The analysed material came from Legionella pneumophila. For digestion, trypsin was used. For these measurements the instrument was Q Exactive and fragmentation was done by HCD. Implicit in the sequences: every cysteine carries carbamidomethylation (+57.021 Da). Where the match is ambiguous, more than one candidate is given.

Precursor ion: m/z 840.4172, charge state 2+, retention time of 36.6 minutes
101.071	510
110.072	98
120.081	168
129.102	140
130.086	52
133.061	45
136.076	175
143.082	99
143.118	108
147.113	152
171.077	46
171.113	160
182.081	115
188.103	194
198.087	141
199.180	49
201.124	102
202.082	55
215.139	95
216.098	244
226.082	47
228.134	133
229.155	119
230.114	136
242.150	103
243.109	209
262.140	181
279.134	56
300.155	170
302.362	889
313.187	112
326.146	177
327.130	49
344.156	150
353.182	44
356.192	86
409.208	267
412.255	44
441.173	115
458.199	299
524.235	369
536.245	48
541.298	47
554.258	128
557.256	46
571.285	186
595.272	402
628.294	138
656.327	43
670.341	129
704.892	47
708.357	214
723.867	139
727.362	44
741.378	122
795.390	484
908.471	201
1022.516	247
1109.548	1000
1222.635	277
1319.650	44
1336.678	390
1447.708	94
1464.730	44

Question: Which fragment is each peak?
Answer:
- 147.113: y1
- 262.140: y2
- 409.208: y3
- 524.235: y4
- 595.272: y5
- 708.357: y6
- 795.390: y7
- 908.471: y8
- 1022.516: y9
- 1109.548: y10
- 1222.635: y11
- 1336.678: y12
- 1464.730: y13
- 216.098: b2
- 344.156: b3
- 458.199: b4
- 571.285: b5
- 129.102: y1-H2O
- 130.086: y1-NH3
- 1319.650: y12-NH3
- 1447.708: y13-NH3
- 723.867: y13-H2O++
- 198.087: b2-H2O
- 326.146: b3-H2O
- 327.130: b3-NH3
- 441.173: b4-NH3
- 554.258: b5-NH3
- 188.103: a2
- 201.124: internal IS
- 202.082: internal SN
- 228.134: internal NI
- 230.114: internal TQ
- 243.109: internal QN
- 300.155: internal LAD
- 356.192: internal QNI
- 101.071: imm Q
- 120.081: imm F

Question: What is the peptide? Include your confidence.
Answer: NTQNISNLSLADFDK (prob. 99%)

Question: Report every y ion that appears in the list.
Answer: y1, y2, y3, y4, y5, y6, y7, y8, y9, y10, y11, y12 and y13.

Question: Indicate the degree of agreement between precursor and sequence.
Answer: That is an error of +2.2 ppm, since the calculated m/z is 840.4154.

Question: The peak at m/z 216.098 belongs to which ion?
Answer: m/z 216.098: b2, the first 2 residues (NT), charge 1+.